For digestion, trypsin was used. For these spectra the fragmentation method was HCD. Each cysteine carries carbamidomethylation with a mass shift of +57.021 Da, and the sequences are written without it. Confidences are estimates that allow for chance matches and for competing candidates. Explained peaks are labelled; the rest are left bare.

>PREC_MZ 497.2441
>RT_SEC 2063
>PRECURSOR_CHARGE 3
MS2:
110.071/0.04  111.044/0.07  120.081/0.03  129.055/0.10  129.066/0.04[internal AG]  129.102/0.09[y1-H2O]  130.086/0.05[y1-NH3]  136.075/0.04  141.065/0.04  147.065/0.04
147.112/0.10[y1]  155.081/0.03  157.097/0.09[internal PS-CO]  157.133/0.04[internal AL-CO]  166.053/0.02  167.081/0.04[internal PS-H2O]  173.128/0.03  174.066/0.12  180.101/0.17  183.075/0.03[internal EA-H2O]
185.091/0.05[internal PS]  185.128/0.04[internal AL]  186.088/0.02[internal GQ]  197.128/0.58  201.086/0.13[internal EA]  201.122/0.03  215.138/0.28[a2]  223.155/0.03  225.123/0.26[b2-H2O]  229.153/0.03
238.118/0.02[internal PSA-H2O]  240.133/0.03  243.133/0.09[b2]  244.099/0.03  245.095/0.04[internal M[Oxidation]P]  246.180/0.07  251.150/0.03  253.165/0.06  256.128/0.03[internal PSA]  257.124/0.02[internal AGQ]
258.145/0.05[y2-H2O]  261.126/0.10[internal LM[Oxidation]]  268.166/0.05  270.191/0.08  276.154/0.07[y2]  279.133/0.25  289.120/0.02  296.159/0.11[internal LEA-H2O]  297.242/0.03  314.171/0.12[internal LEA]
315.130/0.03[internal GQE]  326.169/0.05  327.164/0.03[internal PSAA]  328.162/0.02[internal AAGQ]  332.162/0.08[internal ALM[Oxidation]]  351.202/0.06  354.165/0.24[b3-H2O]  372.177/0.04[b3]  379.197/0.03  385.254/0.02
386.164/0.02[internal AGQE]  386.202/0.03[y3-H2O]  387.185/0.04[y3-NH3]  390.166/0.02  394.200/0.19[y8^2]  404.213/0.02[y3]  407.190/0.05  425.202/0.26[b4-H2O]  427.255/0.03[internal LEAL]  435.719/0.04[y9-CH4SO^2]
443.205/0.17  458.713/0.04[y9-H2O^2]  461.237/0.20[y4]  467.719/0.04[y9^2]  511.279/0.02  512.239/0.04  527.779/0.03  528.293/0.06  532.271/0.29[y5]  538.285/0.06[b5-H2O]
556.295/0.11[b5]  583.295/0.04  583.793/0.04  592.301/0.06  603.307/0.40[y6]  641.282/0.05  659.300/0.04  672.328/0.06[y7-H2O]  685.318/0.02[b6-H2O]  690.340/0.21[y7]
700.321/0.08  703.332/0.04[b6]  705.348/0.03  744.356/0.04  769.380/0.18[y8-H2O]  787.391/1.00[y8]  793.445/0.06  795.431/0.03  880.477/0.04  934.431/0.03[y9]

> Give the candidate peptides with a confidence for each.
ELEALM[Oxidation]PSAAGQEK
Est. probability: 0.99
Other candidates: none